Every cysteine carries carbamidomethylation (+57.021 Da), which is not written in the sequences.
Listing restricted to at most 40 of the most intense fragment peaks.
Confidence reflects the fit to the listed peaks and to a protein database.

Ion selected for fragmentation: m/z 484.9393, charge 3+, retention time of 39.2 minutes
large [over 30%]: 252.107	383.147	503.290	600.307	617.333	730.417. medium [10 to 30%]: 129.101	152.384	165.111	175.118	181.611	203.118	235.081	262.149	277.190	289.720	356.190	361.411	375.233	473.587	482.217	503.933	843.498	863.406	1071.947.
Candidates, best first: {"NHMVKIINQLSR": "near certain"}
PTMs: none | Chemical formula: C62H109N21O17S | Theoretical neutral mass: 1451.8031 Da | Error: -4.8 ppm | Matched intensity: 69% | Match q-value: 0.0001 | Order not shown by the fragments: N1-H2
Matched peaks: 175.12 (y1), 262.15 (y2), 375.23 (y3), 503.29 (y4), 617.33 (y5), 730.42 (y6), 843.50 (y7), 252.11 (b2), 383.15 (b3), 482.22 (b4), 600.31 (y5-NH3), 235.08 (b2-NH3), 356.19 (int(INQ))

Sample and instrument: Enzymatic digestion was performed using trypsin. Data were collected with HCD fragmentation on Orbitrap Fusion Lumos.